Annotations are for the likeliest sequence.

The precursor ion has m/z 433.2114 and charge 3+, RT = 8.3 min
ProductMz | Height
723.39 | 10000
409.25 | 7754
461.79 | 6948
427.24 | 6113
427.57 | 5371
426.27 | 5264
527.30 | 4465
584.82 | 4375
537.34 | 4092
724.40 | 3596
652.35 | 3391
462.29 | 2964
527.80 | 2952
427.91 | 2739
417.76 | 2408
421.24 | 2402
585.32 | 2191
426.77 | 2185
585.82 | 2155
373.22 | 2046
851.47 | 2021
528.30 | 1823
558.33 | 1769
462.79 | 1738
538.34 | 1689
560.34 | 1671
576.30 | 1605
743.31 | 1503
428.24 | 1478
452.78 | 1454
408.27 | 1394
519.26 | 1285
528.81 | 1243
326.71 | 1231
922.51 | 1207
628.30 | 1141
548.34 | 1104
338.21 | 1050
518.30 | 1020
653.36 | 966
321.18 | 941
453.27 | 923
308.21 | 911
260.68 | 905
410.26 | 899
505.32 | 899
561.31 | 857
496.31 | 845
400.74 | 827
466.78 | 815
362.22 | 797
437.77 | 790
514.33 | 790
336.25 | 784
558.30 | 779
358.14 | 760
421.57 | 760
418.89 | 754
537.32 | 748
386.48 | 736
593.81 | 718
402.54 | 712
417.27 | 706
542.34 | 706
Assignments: 321.18 y2-NH3 or b9^3 | 326.71 y5^2 | 338.21 y2 | 358.14 b3-H2O | 362.22 y6^2 | 409.25 y3 | 410.26 y3 isotope | 417.27 y7-H2O^2 | 426.27 y7^2 | 427.24 prec-H2O^3 | 461.79 y8^2 | 527.30 y9^2 | 537.34 y4 | 538.34 y4 isotope | 584.82 y10^2 | 628.30 b6-H2O | 652.35 y5 | 653.36 y5 isotope | 723.39 y6 | 724.40 y6 isotope | 743.31 b7-H2O | 851.47 y7 | 922.51 y8
Match: EDMAKADKARY (prob. 99%)
Mods: none; Matched intensity: 54%; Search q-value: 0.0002; From protein: High mobility group protein B1 (HMGB1, P09429); Position in protein: 61-71; Taxon: Homo sapiens

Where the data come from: Organism(s): Homo sapiens. The sample: material: neural retina; clinical group: healthy (no visual impairment). The digestion used chymotrypsin. Spectra were acquired on timsTOF Pro 2. Fragment tolerance: 0.5 m/z.